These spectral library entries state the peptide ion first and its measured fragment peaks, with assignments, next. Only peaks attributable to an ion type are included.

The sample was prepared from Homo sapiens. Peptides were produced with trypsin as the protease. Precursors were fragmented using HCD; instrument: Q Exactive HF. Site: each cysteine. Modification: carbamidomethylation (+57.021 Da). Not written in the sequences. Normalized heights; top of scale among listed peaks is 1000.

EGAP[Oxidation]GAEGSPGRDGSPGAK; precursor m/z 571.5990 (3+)
129.103 (372) = y1-H2O+
147.114 (349) = y1+
169.062 (192) = b2-H2O+
187.073 (423) = b2+
230.117 (125) = a3+
258.113 (202) = b3+
258.146 (145) = y3-NH3+
371.154 (166) = b4+
410.168 (153) = b5-H2O+
485.900 (1000) = y16+++
499.220 (197) = b6+
514.759 (126) = y11++
516.284 (179) = y6+
534.747 (158) = y12-NH3++
543.274 (344) = y12++
598.777 (364) = y13-H2O++
607.797 (218) = y13++
608.300 (221) = y13++ iso1
643.309 (151) = y14++
643.812 (160) = y14++ iso1
671.822 (543) = y15++
719.841 (226) = y16-NH3++
728.348 (502) = y16++
Match probability: 90%